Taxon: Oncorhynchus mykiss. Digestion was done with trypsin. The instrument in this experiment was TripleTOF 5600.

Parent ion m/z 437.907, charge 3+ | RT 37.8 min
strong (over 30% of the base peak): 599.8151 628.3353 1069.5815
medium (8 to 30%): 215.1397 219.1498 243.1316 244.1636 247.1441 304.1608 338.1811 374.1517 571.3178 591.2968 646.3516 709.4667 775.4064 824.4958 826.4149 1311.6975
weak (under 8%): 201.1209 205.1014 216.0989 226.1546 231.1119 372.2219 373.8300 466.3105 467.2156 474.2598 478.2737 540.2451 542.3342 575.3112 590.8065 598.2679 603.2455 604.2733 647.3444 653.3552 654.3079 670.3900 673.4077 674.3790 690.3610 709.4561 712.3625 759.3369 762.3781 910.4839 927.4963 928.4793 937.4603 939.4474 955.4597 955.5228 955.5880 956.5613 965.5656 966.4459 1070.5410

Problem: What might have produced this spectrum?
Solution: IENMDLRPVPK
P(correct): 0.99
Other possibilities: none

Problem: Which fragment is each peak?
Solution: a2 at 215.1397, y2-18 at 226.1546, b2 at 243.1316, y2 at 244.1636, int. LRPV at 466.3105, y8^2 at 478.2737, y10-18^2 at 590.8065, y10-17^2 at 591.2968, y10^2 at 599.8151, b5 at 603.2455, y6 at 709.4667, y7 at 824.4958, y8 at 955.5228, y9 at 1069.5815, prec at 1311.6975